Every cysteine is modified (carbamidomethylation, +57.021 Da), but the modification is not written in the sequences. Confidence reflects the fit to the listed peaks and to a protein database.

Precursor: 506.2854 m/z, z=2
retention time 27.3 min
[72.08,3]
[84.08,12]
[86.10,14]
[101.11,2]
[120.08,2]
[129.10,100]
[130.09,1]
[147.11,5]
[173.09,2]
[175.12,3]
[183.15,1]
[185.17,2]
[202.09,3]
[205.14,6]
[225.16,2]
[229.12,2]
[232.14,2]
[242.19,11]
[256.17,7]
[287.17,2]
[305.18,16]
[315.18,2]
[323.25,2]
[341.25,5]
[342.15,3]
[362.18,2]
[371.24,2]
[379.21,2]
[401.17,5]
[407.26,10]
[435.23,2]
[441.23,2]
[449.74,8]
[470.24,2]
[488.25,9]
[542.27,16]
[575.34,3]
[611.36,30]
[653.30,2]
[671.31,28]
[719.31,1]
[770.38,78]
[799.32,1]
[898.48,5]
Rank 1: IKVEYFGR (prob. 99%)
Elemental formula: C48H74N12O12; Theoretical neutral mass: 1010.5549 Da; Precursor mass error: +1.3 ppm; Share of listed intensity explained: 48%; Bond coverage: 7 of 7; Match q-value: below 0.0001; Organism: Sordaria macrospora; Order not fixed by the main ion series: none
Marked peaks: 72.08 is immonium V, 84.08 is immonium K-NH3, 86.10 is immonium L/I, 101.11 is immonium K, 120.08 is immonium F, 175.12 is y1, 225.16 is b2-NH3, 229.12 is int VE, 232.14 is y2, 242.19 is b2, 323.25 is b3-H2O, 341.25 is b3, 362.18 is y3-NH3, 379.21 is y3, 441.23 is y7-NH3^2+, 449.74 is y7^2+, 542.27 is y4, 653.30 is y5-H2O, 671.31 is y5, 770.38 is y6, 898.48 is y7

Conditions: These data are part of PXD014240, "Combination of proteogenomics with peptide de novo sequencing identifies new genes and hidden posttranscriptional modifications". The analysed material came from Sordaria macrospora. Sample details: strain: R19027 (wild type); genotype: wild type; genome: PRJNA391581; material: mycelium; time: 7 days; medium: BMM liquid medium; method: trypsin digestion, pH 8. The digestion used trypsin.